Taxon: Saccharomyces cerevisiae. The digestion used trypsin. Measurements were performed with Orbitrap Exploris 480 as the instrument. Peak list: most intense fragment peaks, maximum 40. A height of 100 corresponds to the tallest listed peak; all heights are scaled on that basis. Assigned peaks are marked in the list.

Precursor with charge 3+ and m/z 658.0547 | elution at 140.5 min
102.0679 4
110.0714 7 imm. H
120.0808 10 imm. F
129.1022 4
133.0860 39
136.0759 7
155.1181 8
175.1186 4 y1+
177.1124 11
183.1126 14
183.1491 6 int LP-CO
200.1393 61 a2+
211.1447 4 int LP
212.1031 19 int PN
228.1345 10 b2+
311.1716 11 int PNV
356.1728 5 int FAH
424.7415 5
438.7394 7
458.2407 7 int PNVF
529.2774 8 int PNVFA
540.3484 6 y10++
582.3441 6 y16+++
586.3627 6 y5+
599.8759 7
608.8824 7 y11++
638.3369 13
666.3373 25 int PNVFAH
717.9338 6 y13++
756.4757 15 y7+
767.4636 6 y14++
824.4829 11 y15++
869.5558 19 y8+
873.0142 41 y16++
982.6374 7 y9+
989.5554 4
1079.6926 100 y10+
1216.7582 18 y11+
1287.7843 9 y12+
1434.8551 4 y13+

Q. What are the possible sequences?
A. NLPNVFAHPLIVANALIR
Confidence: confident
Alternative assignments: -